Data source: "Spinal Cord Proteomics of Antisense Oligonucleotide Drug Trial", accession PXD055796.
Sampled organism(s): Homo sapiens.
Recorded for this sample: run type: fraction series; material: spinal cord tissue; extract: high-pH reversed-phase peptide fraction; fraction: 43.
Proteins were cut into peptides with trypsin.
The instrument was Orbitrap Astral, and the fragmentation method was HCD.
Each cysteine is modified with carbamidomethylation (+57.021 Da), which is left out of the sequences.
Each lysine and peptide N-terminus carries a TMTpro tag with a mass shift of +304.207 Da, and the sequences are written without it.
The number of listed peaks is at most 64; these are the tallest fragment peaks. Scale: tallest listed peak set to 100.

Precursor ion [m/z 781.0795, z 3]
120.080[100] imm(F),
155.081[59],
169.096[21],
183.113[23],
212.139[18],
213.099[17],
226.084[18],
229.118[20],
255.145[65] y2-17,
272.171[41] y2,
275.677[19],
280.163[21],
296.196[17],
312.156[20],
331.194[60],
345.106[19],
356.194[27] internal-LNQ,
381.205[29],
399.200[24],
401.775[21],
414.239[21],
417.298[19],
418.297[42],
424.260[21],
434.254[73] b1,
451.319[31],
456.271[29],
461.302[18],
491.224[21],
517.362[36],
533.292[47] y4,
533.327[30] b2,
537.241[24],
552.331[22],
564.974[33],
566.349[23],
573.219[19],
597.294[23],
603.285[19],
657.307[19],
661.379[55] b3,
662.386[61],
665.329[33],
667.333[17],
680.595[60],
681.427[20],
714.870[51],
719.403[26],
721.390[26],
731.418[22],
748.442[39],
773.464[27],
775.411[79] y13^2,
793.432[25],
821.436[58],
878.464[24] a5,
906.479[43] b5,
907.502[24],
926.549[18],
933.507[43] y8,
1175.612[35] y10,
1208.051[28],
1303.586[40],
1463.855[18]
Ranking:
- EVQMNFLNQLTSVFNPR (0.99)
Chemical formula: C98[13C]7H166N26[15N]2O30S
Theoretical neutral mass: 2340.2221 Da
Explained intensity: 32%
Bonds covered: 9 of 16
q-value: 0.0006
Protein: E3 ubiquitin-protein ligase UBR4 (UBR4, Q5T4S7)
Position in protein: 188-204
Organism: Homo sapiens
Measured neutral mass: 2340.217 Da
Residues whose order the peaks leave open: F6-L7, N8-Q9, L10-V13, F14-N15, P16-R17